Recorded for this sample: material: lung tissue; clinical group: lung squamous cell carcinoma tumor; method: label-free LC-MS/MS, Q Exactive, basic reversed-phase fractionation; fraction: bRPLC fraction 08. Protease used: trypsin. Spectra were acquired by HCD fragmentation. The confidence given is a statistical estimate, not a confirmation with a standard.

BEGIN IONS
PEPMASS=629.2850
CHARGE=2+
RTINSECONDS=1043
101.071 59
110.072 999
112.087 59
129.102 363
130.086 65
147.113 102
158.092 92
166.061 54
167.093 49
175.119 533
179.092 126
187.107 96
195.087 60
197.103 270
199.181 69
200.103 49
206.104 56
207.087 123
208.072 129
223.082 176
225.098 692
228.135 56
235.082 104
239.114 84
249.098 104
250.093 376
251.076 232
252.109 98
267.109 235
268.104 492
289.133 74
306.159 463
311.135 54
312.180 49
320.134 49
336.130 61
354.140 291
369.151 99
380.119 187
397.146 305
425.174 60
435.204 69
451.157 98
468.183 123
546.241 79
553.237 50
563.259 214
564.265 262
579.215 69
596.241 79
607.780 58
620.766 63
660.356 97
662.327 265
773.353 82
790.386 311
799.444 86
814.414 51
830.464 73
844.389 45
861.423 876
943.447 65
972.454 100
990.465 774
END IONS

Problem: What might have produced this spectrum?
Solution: {"[Carbamyl]-SHEAQVQEMR": "very high"}

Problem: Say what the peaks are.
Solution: y1 at 175.119; y2 at 306.159; y3 at 435.204; y4 at 563.259; y5 at 662.327; y6 at 790.386; y7 at 861.423; y8 at 990.465; y9++ at 564.265; b2 at 268.104; b3 at 397.146; b4 at 468.183; b5 at 596.241; y1-NH3 at 158.092; y2-NH3 at 289.133; y6-NH3 at 773.353; y7-NH3 at 844.389; y8-H2O at 972.454; b2-H2O at 250.093; b5-NH3 at 579.215; a3 at 369.151; p-NH3++ at 620.766; internal-AQ at 200.103; internal-QV at 228.135; internal-HE-CO at 239.114; internal-HE-H2O at 249.098; internal-HE at 267.109; imm(Q) at 101.071; imm(H) at 110.072; imm(R-NH3) at 112.087

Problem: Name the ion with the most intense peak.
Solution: m/z 110.072, ion imm(H), the immonium ion of histidine.

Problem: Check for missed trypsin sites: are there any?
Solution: No missed sites.

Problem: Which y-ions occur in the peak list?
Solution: y1, y2, y3, y4, y5, y6, y7, y8 and y9.

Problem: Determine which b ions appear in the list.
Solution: b2, b3, b4 and b5.